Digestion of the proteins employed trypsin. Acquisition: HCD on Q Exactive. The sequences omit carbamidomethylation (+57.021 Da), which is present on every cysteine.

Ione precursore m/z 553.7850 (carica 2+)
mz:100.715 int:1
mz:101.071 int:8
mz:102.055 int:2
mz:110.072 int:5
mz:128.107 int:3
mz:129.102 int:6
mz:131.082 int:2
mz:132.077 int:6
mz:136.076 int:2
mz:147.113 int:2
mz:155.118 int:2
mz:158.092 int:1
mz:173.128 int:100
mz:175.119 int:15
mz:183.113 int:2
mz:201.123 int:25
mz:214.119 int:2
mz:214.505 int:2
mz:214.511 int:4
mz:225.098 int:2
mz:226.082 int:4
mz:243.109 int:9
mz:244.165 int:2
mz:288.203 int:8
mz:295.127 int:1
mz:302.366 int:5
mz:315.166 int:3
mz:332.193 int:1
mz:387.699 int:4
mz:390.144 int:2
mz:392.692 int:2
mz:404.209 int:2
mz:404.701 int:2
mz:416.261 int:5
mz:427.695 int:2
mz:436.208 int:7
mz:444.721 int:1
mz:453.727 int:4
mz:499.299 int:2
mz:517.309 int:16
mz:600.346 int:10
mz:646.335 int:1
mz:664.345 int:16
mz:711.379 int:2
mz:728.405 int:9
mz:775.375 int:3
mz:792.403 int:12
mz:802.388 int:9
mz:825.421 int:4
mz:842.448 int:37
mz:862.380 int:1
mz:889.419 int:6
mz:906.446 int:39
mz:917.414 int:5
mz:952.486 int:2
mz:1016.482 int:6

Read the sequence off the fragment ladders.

Precursor m/z 553.7850, charge 2+, neutral mass 1105.555 Da.

y series, C-terminal residue first, counted from water plus a proton (19.018):
y1 175.119: +156.101 = R
y2 288.203: +113.084 = L/I
y3 416.261: +128.058 = Q
y4 517.309: +101.048 = T
y5 664.345: +147.036 = M(+15.99)
y6 792.403: +128.058 = Q
y7 906.446: +114.043 = N
Beyond the last y ion, up to the whole peptide (MH+): 200.12 = a gap (could be L/I + S, or T + V, in either order)

b ions read from the N-terminal end; the starting point is a proton (1.007):
b2 201.123: +200.116 = a gap (could be L/I + S, or T + V, in either order)
b3 315.166: +114.043 = N

That gives <gap 200.116>NQM(+15.99)TQLR; these steps do not settle the rest. L is written for L/I.

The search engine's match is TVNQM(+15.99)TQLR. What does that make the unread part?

200.116: TV, 200.116 by calculation
Calculated mass 1105.555 Da; observed 1105.555 Da.

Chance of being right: 99%
Labelled peaks:
mz,ion
101.071,imm. Q
158.092,y1-NH3
173.128,a2
175.119,y1
183.113,b2-H2O
201.123,b2
214.119,int. VN
243.109,int. NQ
288.203,y2
315.166,b3
387.699,y6-H2O^2
390.144,int. NQM(+15.99)
416.261,y3
444.721,y7-H2O^2
453.727,y7^2
499.299,y4-H2O
517.309,y4
600.346,y5-CH4SO
646.335,y5-H2O
664.345,y5
728.405,y6-CH4SO
775.375,y6-NH3
792.403,y6
842.448,y7-CH4SO
889.419,y7-NH3
906.446,y7